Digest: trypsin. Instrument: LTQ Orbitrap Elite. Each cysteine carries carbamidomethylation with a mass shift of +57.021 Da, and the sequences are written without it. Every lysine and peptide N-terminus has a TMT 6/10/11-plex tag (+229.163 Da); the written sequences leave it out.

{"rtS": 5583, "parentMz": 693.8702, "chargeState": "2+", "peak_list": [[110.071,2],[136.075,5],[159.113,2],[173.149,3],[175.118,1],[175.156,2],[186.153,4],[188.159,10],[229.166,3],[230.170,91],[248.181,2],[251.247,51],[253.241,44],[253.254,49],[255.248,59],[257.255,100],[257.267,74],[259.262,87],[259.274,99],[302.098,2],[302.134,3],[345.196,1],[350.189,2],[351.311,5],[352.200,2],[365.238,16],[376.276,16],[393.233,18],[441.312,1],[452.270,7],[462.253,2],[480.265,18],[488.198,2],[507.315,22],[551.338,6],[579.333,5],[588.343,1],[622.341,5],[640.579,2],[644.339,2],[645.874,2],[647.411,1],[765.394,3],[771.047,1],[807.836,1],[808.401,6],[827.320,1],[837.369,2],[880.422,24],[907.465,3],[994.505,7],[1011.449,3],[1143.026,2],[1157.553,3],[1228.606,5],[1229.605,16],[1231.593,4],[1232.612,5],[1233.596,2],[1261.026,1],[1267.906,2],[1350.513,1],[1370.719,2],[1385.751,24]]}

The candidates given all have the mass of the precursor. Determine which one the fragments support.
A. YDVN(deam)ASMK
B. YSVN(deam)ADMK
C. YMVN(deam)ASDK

B. Tally of matched b and y ions: 6 for A, 12 for B and 4 for C.

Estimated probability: 0.90
Peak assignments:
230.170: whole tag
880.422: b6
507.315: y2
480.265: b2
393.233: b1
376.276: y1
365.238: a1
994.505: y7
452.270: a2
808.401: y5
551.338: a3
622.341: y3
136.075: immonium Y
579.333: b3
765.394: b5
1011.449: b7
907.465: y6
462.253: b2-H2O